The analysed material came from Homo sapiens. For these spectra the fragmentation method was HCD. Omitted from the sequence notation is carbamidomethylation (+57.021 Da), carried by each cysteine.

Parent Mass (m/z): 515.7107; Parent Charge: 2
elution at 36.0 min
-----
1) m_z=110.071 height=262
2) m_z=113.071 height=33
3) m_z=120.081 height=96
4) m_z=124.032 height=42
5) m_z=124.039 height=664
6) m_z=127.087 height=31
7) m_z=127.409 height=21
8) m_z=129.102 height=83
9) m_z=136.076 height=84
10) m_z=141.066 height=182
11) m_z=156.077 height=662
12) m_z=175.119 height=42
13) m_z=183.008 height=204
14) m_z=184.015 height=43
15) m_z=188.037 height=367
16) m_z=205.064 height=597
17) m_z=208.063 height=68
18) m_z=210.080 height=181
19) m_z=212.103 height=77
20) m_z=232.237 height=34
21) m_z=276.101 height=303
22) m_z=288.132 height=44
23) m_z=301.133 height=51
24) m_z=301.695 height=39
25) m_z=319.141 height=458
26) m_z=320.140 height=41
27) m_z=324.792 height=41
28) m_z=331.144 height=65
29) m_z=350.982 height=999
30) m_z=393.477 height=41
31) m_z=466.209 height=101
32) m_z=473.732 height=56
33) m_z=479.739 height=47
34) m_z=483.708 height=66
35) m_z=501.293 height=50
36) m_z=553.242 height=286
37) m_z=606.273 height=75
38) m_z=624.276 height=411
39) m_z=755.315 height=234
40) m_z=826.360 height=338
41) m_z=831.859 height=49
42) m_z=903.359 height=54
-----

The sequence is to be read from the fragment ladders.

The 2+ precursor ion, m/z 515.7107, has neutral mass 1029.407 Da.

Here is the y series, read from the C-terminus and starting from water plus a proton (19.018):
y1 156.077: +137.059 = H
y2 319.141: +163.064 = Y
y3 466.209: +147.068 = F
y4 553.242: +87.033 = S
y5 624.276: +71.034 = A
y6 755.315: +131.039 = M
y7 826.360: +71.045 = A
Taking the last y ion from MH+ leaves 204.05 = a gap (could be G + M(+15.99), in either order)

b ladder as read from the N-terminus, with a proton (1.007) as the base:
b2 205.064: +204.057 = a gap (could be G + M(+15.99), in either order)
b3 276.101: +71.037 = A

What the steps support is [gap 204.057]AMASFYH; they leave the rest open.

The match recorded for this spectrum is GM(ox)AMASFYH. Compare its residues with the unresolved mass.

- GM(ox): calculated 204.057, observed 204.057
Calculated mass 1029.405 Da; observed 1029.407 Da.

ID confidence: high, 99%
Assigned peaks: imm H 110.071; imm F 120.081; imm Y 136.076; b2-CH4SO 141.066; y1 156.077; b2 205.064; b3-CH4SO 212.103; b3 276.101; y2 319.141; y3 466.209; precursor-CH4SO^2+ 483.708; y4 553.242; y5-H2O 606.273; y5 624.276; y6 755.315; y7 826.360